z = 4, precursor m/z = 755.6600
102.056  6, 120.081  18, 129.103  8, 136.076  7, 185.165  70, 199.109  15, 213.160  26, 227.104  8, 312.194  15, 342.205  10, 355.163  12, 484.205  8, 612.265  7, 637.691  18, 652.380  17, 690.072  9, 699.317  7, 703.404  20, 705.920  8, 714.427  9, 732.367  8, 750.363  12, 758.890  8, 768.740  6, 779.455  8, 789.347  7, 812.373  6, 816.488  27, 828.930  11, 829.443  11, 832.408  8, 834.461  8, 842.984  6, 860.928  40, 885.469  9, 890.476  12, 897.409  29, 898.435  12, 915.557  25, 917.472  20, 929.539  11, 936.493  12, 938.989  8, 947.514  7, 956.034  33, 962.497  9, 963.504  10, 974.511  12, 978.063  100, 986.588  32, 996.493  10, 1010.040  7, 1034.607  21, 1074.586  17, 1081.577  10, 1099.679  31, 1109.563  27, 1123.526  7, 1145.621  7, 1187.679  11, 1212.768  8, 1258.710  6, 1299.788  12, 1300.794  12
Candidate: not identified
Observed mass: 3018.611 Da

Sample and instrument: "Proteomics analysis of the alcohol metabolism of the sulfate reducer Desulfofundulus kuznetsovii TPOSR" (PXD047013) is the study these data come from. The biological source of the sample is Desulfofundulus sp. TPOSR. The sample: strain: TPOSR (DSM 110707); genome: GCF_011393055.1; material: cells; treatment: lactate (20 mM) as electron donor; time: mid-exponential phase. Enzyme: trypsin. The mass spectrometer used was Orbitrap Exploris 480, with HCD as the fragmentation method.